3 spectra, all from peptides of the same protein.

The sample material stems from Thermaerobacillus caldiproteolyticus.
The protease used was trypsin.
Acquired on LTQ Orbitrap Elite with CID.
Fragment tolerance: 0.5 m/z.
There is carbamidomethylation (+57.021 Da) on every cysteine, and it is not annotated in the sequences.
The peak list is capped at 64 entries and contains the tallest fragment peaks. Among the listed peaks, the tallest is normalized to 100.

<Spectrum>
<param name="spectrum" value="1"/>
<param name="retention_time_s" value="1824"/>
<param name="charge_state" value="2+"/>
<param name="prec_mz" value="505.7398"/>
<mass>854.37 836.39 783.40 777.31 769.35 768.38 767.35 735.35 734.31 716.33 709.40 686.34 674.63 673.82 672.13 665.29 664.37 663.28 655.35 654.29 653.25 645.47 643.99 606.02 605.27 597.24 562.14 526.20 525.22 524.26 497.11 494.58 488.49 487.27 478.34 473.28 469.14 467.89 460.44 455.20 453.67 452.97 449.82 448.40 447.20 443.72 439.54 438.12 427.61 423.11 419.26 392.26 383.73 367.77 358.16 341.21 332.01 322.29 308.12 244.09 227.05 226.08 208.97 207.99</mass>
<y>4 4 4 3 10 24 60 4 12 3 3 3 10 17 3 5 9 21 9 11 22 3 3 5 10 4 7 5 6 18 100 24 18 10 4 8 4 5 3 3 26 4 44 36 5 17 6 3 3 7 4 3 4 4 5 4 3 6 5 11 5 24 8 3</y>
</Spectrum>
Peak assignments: y2 +FR (322.29), y4 +AM (524.26), y5 +E (653.25), y6 +N (767.35), y7²⁺ +K (448.40), b2 +DK (244.09), b3 +N (358.16), b4 +E (487.27), b7 +AMF (836.39), b2-H2O (226.08), b3-NH3 (341.21), precursor-H2O²⁺ (497.11), y4+i (525.22), y5+i (654.29), y6+i (768.38)
Best candidate: DKNEAMFR (prob. 99%)

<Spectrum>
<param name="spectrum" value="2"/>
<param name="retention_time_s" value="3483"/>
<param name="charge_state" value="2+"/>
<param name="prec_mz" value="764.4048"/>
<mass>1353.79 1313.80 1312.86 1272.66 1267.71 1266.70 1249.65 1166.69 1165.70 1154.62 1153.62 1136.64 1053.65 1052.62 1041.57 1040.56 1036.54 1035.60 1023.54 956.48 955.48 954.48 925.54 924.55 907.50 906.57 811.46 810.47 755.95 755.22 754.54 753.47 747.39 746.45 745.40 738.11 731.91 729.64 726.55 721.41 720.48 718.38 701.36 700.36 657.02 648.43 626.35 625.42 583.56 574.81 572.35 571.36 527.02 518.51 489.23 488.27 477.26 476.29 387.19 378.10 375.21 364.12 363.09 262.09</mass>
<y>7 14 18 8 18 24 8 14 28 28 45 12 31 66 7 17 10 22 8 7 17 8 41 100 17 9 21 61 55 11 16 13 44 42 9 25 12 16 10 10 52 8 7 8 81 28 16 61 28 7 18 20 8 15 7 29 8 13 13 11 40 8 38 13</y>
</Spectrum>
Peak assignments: y2 +SR (262.09), y3 +L (375.21), y4 +I (488.27), y5 +H (625.42), y6 +Q (753.47), y7 +G (810.47), y8 +N (924.55), y9 +Q (1052.62), y9²⁺ (527.02), y10 +L (1165.70), y10²⁺ (583.56), y11 +F (1312.86), y11²⁺ (657.02), b3 +SQF (363.09), b4 +L (476.29), b6 +QN (718.38), b9 +GQH (1040.56), b10 +I (1153.62), b11 +L (1266.70), b12 +S (1353.79), y8-H2O (906.57), y8-NH3 (907.50), y9-NH3 (1035.60), b6-H2O (700.36), b9-NH3 (1023.54), b10-NH3 (1136.64), b11-NH3 (1249.65), b3+i (364.12), y4+i (489.23), y5+i (626.35), y7+i (811.46), y8+i (925.54), y9-NH3+i (1036.54), b9+i (1041.57), y9+i (1053.65), b10+i (1154.62), y10+i (1166.69), b11+i (1267.71), y11+i (1313.80)
Best candidate: SQFLQNGQHILSR (prob. 99%)

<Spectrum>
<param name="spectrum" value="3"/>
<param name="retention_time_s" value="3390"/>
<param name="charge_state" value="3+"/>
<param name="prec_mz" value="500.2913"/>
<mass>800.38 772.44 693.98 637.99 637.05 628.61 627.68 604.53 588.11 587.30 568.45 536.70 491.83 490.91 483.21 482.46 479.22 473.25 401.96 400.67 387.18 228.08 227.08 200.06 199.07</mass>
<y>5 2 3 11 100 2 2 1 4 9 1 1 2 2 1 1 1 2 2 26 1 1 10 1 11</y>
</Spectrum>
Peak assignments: y3 +VQR (401.96), y10²⁺ (587.30), y11²⁺ +V (637.05), b2 +LI (227.08), a2 (199.07)
Best candidate: LIVTDINKEAVQR (prob. 99%)

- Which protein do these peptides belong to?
  Leucine dehydrogenase (HNR31_000140, A0A7V9Z3N7).

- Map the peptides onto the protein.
  DKNEAMFR (90-97), LIVTDINKEAVQR (199-211), SQFLQNGQHILSR (351-363).

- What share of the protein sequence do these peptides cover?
  34 of 367 amino acid residues (9%).